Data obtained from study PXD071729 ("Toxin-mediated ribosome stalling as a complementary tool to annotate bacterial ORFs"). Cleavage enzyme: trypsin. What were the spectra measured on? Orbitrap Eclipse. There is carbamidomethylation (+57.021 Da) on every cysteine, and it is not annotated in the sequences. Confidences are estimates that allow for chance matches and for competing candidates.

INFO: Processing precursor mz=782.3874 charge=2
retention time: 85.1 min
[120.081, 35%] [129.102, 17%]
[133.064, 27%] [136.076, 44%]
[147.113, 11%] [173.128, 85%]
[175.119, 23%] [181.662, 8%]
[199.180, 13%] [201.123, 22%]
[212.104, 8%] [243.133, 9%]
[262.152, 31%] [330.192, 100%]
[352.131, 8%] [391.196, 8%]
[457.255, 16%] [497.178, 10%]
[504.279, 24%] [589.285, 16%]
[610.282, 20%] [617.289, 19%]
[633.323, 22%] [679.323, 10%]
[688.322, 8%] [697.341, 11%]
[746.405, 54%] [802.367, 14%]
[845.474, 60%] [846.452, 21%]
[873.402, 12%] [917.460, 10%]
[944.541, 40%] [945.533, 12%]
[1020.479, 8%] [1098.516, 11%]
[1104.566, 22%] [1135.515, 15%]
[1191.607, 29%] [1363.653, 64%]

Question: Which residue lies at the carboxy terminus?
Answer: It is arginine (R).

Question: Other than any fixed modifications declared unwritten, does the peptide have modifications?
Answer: No reportable modification.

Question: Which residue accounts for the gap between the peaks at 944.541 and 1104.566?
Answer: A residue mass of 160.031, that of cysteine (C) with carbamidomethylation, matches the observed gap of 160.025.

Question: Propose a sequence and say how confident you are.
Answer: TVGDSCVVLELESR (0.99)

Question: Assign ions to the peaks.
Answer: 173.128 (a2); 175.119 (y1); 201.123 (b2); 243.133 (internal LE); 262.152 (y2); 391.196 (y3); 504.279 (y4); 633.323 (y5); 746.405 (y6); 845.474 (y7); 944.541 (y8); 1104.566 (y9); 1191.607 (y10); 1363.653 (y12)

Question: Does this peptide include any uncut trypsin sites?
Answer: Count: 0.

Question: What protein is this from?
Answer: Uncharacterized protein (Rv0108c, O53630), residues 30 to 43.